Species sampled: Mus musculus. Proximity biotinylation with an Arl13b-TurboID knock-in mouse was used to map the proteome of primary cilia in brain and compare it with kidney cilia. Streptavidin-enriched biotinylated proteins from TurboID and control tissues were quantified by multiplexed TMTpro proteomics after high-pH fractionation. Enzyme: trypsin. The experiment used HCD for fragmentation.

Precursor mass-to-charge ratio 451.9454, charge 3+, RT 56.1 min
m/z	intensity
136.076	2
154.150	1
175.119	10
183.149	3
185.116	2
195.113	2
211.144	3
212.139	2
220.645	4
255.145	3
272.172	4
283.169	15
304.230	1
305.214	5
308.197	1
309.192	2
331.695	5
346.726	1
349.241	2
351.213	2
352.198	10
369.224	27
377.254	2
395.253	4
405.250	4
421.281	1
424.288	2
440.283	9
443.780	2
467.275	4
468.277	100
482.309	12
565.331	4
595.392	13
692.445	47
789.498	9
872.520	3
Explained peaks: 136.08: Y immonium; 175.12: y1; 183.15: internal-PL-CO; 185.12: y3++; 195.11: internal-PP; 211.14: internal-PL; 255.15: y2-NH3; 272.17: y2; 305.21: tag ion; 308.20: internal-PPL; 346.73: y6++; 351.21: y3-H2O; 352.20: y3-NH3; 369.22: y3; 395.25: y7++; 405.25: internal-PPPL; 421.28: internal-PPLI; 440.28: a1; 443.78: y8++; 468.28: b1; 482.31: y4; 565.33: b2; 595.39: y5; 692.45: y6; 789.50: y7; 872.52: b5
Putative peptide: [TMTpro]-YPPPLIPPR
Confidence: 99%
Chemical formula: C60[13C]7H105N13[15N]2O14; Explained intensity: 87%; Cleavages seen: 8 of 8; Neutral mass: 1352.814 Da; Order not fixed by the main ion series: none